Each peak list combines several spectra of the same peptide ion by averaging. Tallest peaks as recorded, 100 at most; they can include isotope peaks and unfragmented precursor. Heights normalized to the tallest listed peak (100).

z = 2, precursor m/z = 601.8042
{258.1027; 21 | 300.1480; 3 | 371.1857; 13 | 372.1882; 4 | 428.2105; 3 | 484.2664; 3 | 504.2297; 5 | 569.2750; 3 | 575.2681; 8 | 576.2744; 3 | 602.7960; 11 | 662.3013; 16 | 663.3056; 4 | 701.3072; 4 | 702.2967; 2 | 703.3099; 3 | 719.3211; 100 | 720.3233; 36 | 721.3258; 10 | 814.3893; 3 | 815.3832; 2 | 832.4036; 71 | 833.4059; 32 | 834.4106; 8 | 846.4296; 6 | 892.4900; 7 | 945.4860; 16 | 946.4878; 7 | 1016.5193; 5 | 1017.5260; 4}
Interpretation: DAALLGSAEAER, probability 99%
PTMs: none | Matched intensity: 92% | Bond coverage: 7 of 11
Peak assignments:
719.3211,y7
832.4036,y8
720.3233,y7 M+1
833.4059,y8 M+1
258.1027,b3
945.4860,y9
662.3013,y6
371.1857,b4
721.3258,y7 M+2
834.4106,y8 M+2
575.2681,y5
946.4878,y9 M+1
504.2297,y4
1016.5193,y10
701.3072,y7-H2O
1017.5260,y10 M+1
372.1882,b4 M+1
663.3056,y6 M+1
814.3893,y8-H2O
484.2664,b5
576.2744,y5 M+1
815.3832,y8-H2O M+1
702.2967,y7-NH3

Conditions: Sample origin: Zea mays. The experiment used CID for fragmentation.